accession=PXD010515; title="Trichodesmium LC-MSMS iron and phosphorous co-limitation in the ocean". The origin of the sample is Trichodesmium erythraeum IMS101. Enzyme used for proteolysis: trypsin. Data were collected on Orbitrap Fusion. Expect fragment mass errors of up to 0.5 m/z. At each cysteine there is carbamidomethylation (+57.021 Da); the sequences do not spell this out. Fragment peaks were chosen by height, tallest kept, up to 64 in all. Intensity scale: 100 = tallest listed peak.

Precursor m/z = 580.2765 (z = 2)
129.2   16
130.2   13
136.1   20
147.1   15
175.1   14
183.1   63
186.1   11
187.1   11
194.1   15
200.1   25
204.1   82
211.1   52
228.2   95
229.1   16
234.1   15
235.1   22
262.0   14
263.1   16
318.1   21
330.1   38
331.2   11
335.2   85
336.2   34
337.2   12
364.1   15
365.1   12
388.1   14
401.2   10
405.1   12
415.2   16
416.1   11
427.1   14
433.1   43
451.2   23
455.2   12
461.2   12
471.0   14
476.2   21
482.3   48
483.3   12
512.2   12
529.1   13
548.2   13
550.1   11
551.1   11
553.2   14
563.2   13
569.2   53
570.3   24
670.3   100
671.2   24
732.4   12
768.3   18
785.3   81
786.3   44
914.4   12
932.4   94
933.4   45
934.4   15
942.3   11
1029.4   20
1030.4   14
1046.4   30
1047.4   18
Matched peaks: 147.1 is y1 | 204.1 is y2 | 335.2 is y3 | 482.3 is y4 | 569.2 is y5 | 670.3 is y6 | 785.3 is y7 | 932.4 is y8 | 1046.4 is y9 | 228.2 is b2 | 129.2 is y1-H2O | 186.1 is y2-H2O | 318.1 is y3-NH3 | 768.3 is y7-NH3 | 914.4 is y8-H2O | 1029.4 is y9-NH3 | 211.1 is b2-NH3 | 200.1 is a2 | 483.3 is y4 13C | 570.3 is y5 13C | 671.2 is y6 13C | 786.3 is y7 13C | 933.4 is y8 13C | 1030.4 is y9-NH3 13C | 1047.4 is y9 13C
Best match: LNFDTSFMGK
Chance of being right: 99%
Could also be: none
Modifications: none
Molecular formula: C52H78N12O16S
Precursor error: +0.4 ppm
Share of listed intensity explained: 61%
Backbone bonds with an ion: 9 of 9
Neutral mass: 1158.538 Da